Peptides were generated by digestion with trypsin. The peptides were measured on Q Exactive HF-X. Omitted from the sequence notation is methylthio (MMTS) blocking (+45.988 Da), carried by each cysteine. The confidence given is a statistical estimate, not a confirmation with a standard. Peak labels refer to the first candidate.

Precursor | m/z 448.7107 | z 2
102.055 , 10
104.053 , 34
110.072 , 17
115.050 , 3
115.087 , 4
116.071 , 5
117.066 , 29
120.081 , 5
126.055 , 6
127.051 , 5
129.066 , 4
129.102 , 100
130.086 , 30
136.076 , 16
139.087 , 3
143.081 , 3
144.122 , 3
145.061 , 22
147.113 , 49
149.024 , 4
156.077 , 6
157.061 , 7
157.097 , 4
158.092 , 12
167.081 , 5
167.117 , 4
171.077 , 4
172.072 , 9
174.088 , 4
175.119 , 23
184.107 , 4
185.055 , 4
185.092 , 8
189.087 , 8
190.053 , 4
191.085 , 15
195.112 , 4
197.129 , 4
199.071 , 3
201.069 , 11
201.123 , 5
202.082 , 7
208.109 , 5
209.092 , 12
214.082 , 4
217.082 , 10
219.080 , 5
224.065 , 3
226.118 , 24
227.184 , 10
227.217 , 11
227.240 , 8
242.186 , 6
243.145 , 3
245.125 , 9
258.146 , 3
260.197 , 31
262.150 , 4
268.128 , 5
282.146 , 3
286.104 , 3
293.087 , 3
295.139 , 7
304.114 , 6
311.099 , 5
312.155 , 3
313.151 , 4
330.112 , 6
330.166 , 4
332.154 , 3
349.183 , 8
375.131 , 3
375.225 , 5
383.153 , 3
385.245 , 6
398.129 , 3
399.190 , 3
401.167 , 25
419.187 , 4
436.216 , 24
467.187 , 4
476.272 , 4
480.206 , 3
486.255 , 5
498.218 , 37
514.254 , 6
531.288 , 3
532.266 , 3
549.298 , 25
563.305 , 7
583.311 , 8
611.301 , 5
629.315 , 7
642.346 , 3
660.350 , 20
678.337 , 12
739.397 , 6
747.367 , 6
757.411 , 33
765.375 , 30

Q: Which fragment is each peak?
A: y1 (175.12), y2 (262.15), y3 (349.18), y4 (436.22), y5 (549.30), y6 (678.34), y7 (765.38), b2 (219.08), y1-17 (158.09), y2-17 (245.13), y3-17 (332.15), y4-17 (419.19), y5-18 (531.29), y5-17 (532.27), y7-18 (747.37), b2-18 (201.07), b3-18 (330.11), a2 (191.09), SEL-18 internal (312.16), SEL internal (330.17), imm E (102.06), imm M (104.05)

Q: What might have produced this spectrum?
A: MSELSSSR
Certainty: 99%

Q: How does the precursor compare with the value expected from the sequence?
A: The calculated m/z comes out at 448.7107, for an error of -0.1 ppm.

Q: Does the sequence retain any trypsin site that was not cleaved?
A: There are none.

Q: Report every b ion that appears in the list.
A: b2.

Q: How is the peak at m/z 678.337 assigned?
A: The peak at m/z 678.337 is the ion y6, which here means the last 6 residues (ELSSSR), charge 1+.